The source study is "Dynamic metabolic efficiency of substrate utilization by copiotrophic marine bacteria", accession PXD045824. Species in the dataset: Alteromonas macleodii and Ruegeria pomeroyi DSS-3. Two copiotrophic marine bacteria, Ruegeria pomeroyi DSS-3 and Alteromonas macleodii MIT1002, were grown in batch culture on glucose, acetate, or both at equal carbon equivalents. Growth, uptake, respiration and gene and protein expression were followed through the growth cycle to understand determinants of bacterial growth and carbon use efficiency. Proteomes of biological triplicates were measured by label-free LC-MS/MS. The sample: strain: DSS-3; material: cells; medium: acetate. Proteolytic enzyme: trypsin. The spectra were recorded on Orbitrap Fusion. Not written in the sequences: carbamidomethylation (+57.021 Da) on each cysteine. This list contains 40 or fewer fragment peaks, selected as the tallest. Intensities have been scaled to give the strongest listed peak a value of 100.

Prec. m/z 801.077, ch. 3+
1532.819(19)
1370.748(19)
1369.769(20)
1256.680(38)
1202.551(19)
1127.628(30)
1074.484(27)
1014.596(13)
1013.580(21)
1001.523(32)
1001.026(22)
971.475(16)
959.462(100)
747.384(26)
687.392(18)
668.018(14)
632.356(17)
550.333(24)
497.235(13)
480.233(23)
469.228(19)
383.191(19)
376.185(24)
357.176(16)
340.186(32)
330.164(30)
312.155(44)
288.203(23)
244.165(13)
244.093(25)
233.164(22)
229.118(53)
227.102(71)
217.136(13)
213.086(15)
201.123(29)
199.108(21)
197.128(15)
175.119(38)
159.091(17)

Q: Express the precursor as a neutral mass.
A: That works out to 2400.209 Da: (m/z − 1.00728) × 3.

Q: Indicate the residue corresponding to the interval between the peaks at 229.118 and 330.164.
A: The gap amounts to 101.046; the matching residue is threonine (T) at residue mass 101.048.

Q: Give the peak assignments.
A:
| m/z | ion |
|---|---|
| 175.119 | y1 |
| 288.203 | y2 |
| 550.333 | y4 |
| 687.392 | y5 |
| 1013.580 | y9 |
| 1127.628 | y10 |
| 1256.680 | y11 |
| 1369.769 | y12 |
| 1532.819 | y13 |
| 1001.026 | y17^2 |
| 229.118 | b2 |
| 330.164 | b3 |
| 312.155 | b3-H2O |
| 383.191 | b4-H2O |
| 201.123 | a2 |
| 199.108 | int PE-CO |
| 227.102 | int PE |
| 244.093 | int EN |
| 340.186 | int PEI |
| 357.176 | int IEN |
| 469.228 | int PEIE |
| 1001.523 | y17^2 13C |

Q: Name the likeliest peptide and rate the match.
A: IDTAPEIEYIENGGVLHYVLR - 90%

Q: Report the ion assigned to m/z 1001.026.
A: The identity of the m/z 1001.026 peak is y17^2: the last 17 residues (PEIEYIENGGVLHYVLR), charge 2+.

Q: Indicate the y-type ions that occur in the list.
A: y1, y2, y4, y5, y9, y10, y11, y12, y13 and y17.

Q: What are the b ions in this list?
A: b2 and b3.